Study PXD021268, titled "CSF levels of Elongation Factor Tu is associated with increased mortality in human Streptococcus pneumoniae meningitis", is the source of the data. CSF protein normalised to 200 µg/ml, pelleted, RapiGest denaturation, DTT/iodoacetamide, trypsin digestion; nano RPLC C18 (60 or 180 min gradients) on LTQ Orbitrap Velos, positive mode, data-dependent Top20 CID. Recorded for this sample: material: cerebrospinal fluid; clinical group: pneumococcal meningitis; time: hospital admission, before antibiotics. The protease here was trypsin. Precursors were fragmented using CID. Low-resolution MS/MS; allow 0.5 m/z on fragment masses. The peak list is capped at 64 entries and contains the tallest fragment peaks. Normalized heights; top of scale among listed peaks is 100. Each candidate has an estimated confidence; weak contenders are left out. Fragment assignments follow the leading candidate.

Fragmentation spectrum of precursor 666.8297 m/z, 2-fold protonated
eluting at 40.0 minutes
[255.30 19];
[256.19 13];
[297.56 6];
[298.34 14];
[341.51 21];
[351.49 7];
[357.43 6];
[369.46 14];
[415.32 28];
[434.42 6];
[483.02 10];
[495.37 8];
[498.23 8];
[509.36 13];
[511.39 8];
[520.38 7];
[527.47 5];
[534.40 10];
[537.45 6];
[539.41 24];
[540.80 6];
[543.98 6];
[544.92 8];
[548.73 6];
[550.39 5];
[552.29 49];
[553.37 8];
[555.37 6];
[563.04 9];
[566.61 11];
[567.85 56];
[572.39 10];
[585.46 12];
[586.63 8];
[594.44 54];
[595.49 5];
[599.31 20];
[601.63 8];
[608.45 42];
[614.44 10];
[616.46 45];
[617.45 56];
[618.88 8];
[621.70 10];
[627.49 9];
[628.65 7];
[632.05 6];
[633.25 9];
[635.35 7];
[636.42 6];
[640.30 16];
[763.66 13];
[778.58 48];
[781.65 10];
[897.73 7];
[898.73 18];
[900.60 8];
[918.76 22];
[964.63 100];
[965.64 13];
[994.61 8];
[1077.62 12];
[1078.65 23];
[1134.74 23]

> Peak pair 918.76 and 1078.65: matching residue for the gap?
The residue mass of cysteine (C) with carbamidomethylation is 160.03, which matches the gap of 159.89.

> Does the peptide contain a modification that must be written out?
Yes, the peptide carries carbamidomethylation on C9.

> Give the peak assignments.
255.30 [y2], 415.32 [y3], 552.29 [y4], 778.58 [y6], 964.63 [y7], 483.02 [y7^2+], 1077.62 [y8], 539.41 [y8^2+], 1134.74 [y9], 567.85 [y9^2+], 616.46 [y10^2+], 369.46 [b4], 555.37 [b5], 781.65 [b7], 918.76 [b8], 1078.65 [b9], 608.45 [b10^2+], 534.40 [y4-18], 351.49 [b4-18], 537.45 [b5-18], 763.66 [b7-18], 900.60 [b8-18], 527.47 [a5], 553.37 [y4 13C], 965.64 [y7 13C]

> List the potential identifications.
TPGIWLLHC(cam)HV - almost certain

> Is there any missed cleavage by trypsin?
Count: 0.

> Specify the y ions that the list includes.
y2, y3, y4, y6, y7, y8, y9 and y10.

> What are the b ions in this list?
b4, b5, b7, b8, b9 and b10.